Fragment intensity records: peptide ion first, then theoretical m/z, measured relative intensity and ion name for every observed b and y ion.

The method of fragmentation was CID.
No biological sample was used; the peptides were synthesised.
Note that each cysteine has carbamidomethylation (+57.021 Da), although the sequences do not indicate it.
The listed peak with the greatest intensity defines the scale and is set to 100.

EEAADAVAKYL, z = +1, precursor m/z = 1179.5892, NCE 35
'401.1667': 1 [b4]
'423.2602': 3 [y3]
'494.2973': 7 [y4]
'516.1936': 3 [b5]
'587.2308': 7 [b6]
'593.3657': 3 [y5]
'664.4028': 12 [y6]
'686.2991': 24 [b7]
'757.3363': 22 [b8]
'779.4298': 3 [y7]
'850.4669': 1 [y8]
'885.4312': 14 [b9]
'921.5040': 8 [y9]
'1048.4945': 100 [b10]
'1050.5466': 5 [y10]

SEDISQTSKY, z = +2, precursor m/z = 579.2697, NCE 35
'182.0812': 29 [y1]
'217.0819': 22 [b2]
'310.1761': 22 [y2]
'313.6609': 2 [y5(2+)]
'332.1089': 49 [b3]
'397.2082': 25 [y3]
'445.1929': 59 [b4]
'471.2324': 15 [y8(2+)]
'488.7327': 29 [b9(2+)]
'498.2558': 33 [y4]
'532.2249': 41 [b5]
'535.7537': 3 [y9(2+)]
'626.3144': 14 [y5]
'660.2835': 27 [b6]
'713.3464': 100 [y6]
'761.3312': 18 [b7]
'826.4305': 20 [y7]
'848.3632': 27 [b8]
'941.4575': 61 [y8]
'976.4582': 97 [b9]

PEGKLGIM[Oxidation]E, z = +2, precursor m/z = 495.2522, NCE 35
'148.0604': 1 [y1]
'227.1026': 23 [b2]
'284.1241': 3 [b3]
'295.0958': 17 [y2]
'348.2080': 3 [b7(2+)]
'382.2046': 7 [y7(2+)]
'408.1799': 16 [y3]
'412.2191': 19 [b4]
'421.7257': 22 [b8(2+)]
'465.2014': 6 [y4]
'525.3031': 7 [b5]
'578.2854': 9 [y5]
'582.3246': 3 [b6]
'695.4086': 22 [b7]
'706.3804': 3 [y6]
'763.4019': 100 [y7]
'842.4440': 4 [b8]
'892.4445': 33 [y8]

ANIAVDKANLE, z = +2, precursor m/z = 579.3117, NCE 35
'186.0873': 6 [b2]
'261.1445': 34 [y2]
'299.1714': 24 [b3]
'356.7030': 5 [b7(2+)]
'370.2085': 43 [b4]
'375.1874': 9 [y3]
'394.7111': 2 [y7(2+)]
'446.2245': 9 [y4]
'449.2431': 43 [b9(2+)]
'469.2769': 48 [b5]
'505.7851': 83 [b10(2+)]
'543.7931': 10 [y10(2+)]
'574.3195': 4 [y5]
'584.3038': 5 [b6]
'689.3464': 100 [y6]
'712.3988': 11 [b7]
'783.4359': 16 [b8]
'788.4149': 90 [y7]
'859.4520': 26 [y8]
'897.4789': 71 [b9]
'1010.5629': 69 [b10]

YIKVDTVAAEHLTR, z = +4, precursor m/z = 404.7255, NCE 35
'175.1190': 7 [y1]
'263.6584': 19 [y4(2+)]
'266.4803': 10 [y7(3+)]
'276.1666': 10 [y2]
'277.1547': 16 [b2]
'299.5031': 12 [y8(3+)]
'310.1761': 14 [b5(2+)]
'328.1797': 19 [y5(2+)]
'333.1857': 5 [y9(3+)]
'360.7000': 10 [b6(2+)]
'363.6983': 40 [y6(2+)]
'371.5280': 5 [y10(3+)]
'389.2507': 22 [y3]
'399.2169': 34 [y7(2+)]
'410.2342': 3 [b7(2+)]
'445.7527': 5 [b8(2+)]
'447.5785': 100 [b12(3+)]
'448.7511': 26 [y8(2+)]
'481.2713': 5 [b9(2+)]
'484.9438': 55 [y13(3+)]
'499.2749': 31 [y9(2+)]
'504.3181': 9 [b4]
'526.3096': 16 [y4]
'545.7926': 3 [b10(2+)]
'556.7884': 5 [y10(2+)]
'606.3226': 9 [y11(2+)]
'619.3450': 5 [b5]
'655.3522': 9 [y5]
'720.3926': 21 [b6]
'721.3879': 10 [b13(2+)]
'819.4611': 3 [b7]

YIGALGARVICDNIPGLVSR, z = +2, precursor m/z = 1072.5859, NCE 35
'628.3777': 20 [y6]
'741.4617': 6 [y7]
'758.9007': 1 [b14(2+)]
'785.4301': 3 [y14(2+)]
'802.4570': 4 [b8]
'813.9409': 2 [y15(2+)]
'855.5047': 98 [y8]
'901.5254': 2 [b9]
'906.0015': 2 [y17(2+)]
'934.5122': 4 [y18(2+)]
'970.5316': 3 [y9]
'991.0542': 1 [y19(2+)]
'1014.6095': 4 [b10]
'1130.5623': 8 [y10]
'1174.6401': 2 [b11]
'1243.6464': 8 [y11]
'1289.6671': 100 [b12]
'1342.7147': 9 [y12]
'1403.7100': 9 [b13]
'1516.7941': 21 [b14]
'1670.8683': 1 [b16]
'1783.9524': 1 [b17]
'1883.0208': 2 [b18]
'1970.0527': 3 [b19]

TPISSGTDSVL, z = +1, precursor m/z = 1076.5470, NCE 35
'312.1918': 1 [b3]
'399.2238': 4 [b4]
'486.2558': 4 [b5]
'543.2773': 7 [b6]
'591.2985': 1 [y6]
'644.3250': 4 [b7]
'678.3304': 8 [y7]
'759.3519': 44 [b8]
'765.3625': 19 [y8]
'846.3840': 24 [b9]
'878.4465': 4 [y9]
'945.4524': 100 [b10]
'975.4993': 4 [y10]

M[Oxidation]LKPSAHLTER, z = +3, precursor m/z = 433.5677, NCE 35
'175.1190': 12 [y1]
'261.1267': 10 [b2]
'304.1616': 24 [y2]
'328.1797': 31 [y5(2+)]
'363.6983': 2 [y6(2+)]
'389.2217': 5 [b3]
'391.2049': 57 [b7(2+)]
'405.2092': 69 [y3]
'447.7469': 19 [b8(2+)]
'455.7407': 67 [y8(2+)]
'498.2708': 5 [b9(2+)]
'518.2933': 100 [y4]
'519.7881': 57 [y9(2+)]
'562.7921': 21 [b10(2+)]
'576.3302': 7 [y10(2+)]
'644.3436': 26 [b6]
'655.3522': 7 [y5]
'781.4025': 5 [b7]
'813.4213': 2 [y7]
'910.4741': 5 [y8]

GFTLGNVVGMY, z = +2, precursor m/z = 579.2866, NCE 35
'182.0812': 68 [y1]
'205.0972': 3 [b2]
'306.1448': 23 [b3]
'313.1216': 3 [y2]
'370.1431': 50 [y3]
'419.2289': 25 [b4]
'469.2115': 75 [y4]
'476.2504': 35 [b5]
'568.2800': 50 [y5]
'590.2933': 15 [b6]
'682.3229': 20 [y6]
'689.3617': 60 [b7]
'739.3444': 35 [y7]
'788.4301': 50 [b8]
'845.4516': 8 [b9]
'852.4284': 12 [y8]
'976.4921': 100 [b10]

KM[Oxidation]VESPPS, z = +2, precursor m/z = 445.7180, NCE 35
'203.1026': 25 [y2]
'276.1376': 3 [b2]
'300.1554': 90 [y3]
'344.6703': 30 [b6(2+)]
'375.2061': 8 [b3]
'387.1874': 38 [y4]
'393.1967': 64 [b7(2+)]
'504.2487': 25 [b4]
'516.2300': 5 [y5]
'591.2807': 100 [b5]
'615.2985': 3 [y6]
'688.3334': 39 [b6]

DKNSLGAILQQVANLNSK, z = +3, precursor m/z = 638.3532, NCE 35
'234.1448': 6 [y2]
'244.1292': 3 [b2]
'348.1878': 20 [y3]
'358.1721': 1 [b3]
'373.2138': 5 [y7(2+)]
'400.2191': 7 [b8(2+)]
'437.2431': 8 [y8(2+)]
'445.2041': 5 [b4]
'456.7611': 13 [b9(2+)]
'461.2718': 20 [y4]
'501.2724': 22 [y9(2+)]
'520.7904': 22 [b10(2+)]
'557.8144': 23 [y10(2+)]
'558.2882': 49 [b5]
'575.3148': 50 [y5]
'584.8196': 51 [b11(2+)]
'614.3564': 43 [y11(2+)]
'615.3097': 13 [b6]
'646.3519': 100 [y6]
'649.8750': 2 [y12(2+)]
'669.8724': 24 [b13(2+)]
'678.3857': 18 [y13(2+)]
'686.3468': 34 [b7]
'726.8939': 17 [b14(2+)]
'734.9277': 5 [y14(2+)]
'745.4203': 44 [y7]
'778.4437': 3 [y15(2+)]
'783.4359': 41 [b15(2+)]
'799.4308': 41 [b8]
'835.4652': 4 [y16(2+)]
'840.4574': 23 [b16(2+)]
'873.4789': 37 [y8]
'883.9734': 18 [b17(2+)]
'912.5149': 18 [b9]
'1001.5374': 15 [y9]
'1040.5735': 11 [b10]
'1114.6215': 3 [y10]
'1168.6321': 2 [b11]

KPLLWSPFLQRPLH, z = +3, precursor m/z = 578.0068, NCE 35
'183.6104': 2 [y3(2+)]
'226.1550': 5 [b2]
'269.1608': 1 [y2]
'325.6903': 2 [y5(2+)]
'339.2391': 2 [b3]
'366.2136': 7 [y3]
'382.2323': 11 [y6(2+)]
'411.7473': 2 [b7(2+)]
'452.3231': 8 [b4]
'455.7665': 2 [y7(2+)]
'485.2815': 4 [b8(2+)]
'504.2929': 36 [y8(2+)]
'522.3147': 13 [y4]
'541.8235': 3 [b9(2+)]
'547.8089': 19 [y9(2+)]
'605.8528': 2 [b10(2+)]
'638.4025': 8 [b5]
'640.8486': 30 [y10(2+)]
'650.3733': 27 [y5]
'683.9033': 13 [b11(2+)]
'697.3906': 33 [y11(2+)]
'725.4344': 13 [b6]
'732.4297': 2 [b12(2+)]
'753.9326': 29 [y12(2+)]
'763.4573': 15 [y6]
'788.9717': 100 [b13(2+)]
'802.4590': 95 [y13(2+)]
'910.5258': 4 [y7]
'969.5557': 7 [b8]
'1007.5785': 11 [y8]
'1094.6106': 6 [y9]
'1280.6898': 1 [y10]